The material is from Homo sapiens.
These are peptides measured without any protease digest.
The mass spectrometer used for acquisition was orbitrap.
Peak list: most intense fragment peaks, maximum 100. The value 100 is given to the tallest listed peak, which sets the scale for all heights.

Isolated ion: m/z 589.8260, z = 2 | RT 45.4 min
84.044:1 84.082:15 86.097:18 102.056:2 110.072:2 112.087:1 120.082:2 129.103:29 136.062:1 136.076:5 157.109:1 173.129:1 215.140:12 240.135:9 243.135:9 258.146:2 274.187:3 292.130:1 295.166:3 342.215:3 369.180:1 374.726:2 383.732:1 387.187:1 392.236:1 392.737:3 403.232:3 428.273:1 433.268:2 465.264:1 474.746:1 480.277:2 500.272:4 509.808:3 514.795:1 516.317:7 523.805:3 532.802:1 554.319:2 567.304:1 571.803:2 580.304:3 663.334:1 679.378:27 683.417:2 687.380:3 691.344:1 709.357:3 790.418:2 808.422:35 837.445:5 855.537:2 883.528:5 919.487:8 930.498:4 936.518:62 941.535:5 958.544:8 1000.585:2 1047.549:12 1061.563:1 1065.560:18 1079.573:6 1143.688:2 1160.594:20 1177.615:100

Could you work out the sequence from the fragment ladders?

The precursor ion (m/z 589.8260, charge 2+) has a neutral mass of 1177.637 Da.

y series read C-terminus first; origin at water plus a proton (19.018):
y2 274.187: +255.169 = perhaps R + V (order unknown)
y3 403.232: +129.045 = E
y4 516.317: +113.085 = L/I
y5 679.378: +163.061 = Y
y6 808.422: +129.044 = E
y7 936.518: +128.096 = K
y8 1065.560: +129.042 = E
Gap from the last y ion to MH+: 113.08 = L/I

Reading from the N-terminal end, the b series starts at a proton (1.007):
b2 243.135: +242.128 = perhaps E + L/I, or K + N (order unknown)
b4 500.272: +257.137 = perhaps E + K, or R + T (order unknown)
b5 663.334: +163.062 = Y
b? 1061.563: +398.229 = a stretch of undetermined residues
Beyond the last b ion, up to the whole peptide (MH+, less water): 99.07 = V

Between the cleavages of b 1061.563 and y 274.187, by the precursor mass: 156.10 = R

The peptide that matches is IEKEYLERV, with a calculated mass of 1177.634 Da. Telling L from I takes more than these masses.

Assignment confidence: 99%
Matched peaks:
274.187 → y2
403.232 → y3
516.317 → y4
679.378 → y5
808.422 → y6
936.518 → y7
1065.560 → y8
243.135 → b2
500.272 → b4
663.334 → b5
1061.563 → b8
790.418 → y6-H2O
919.487 → y7-NH3
1047.549 → y8-H2O
215.140 → a2
240.135 → EK-H2O internal
258.146 → EK internal
369.180 → EKE-H2O internal
387.187 → EKE internal
84.044 → E-H2O immonium
84.082 → K-NH3 immonium
86.097 → L/I immonium
102.056 → E immonium
112.087 → R-NH3 immonium
136.076 → Y immonium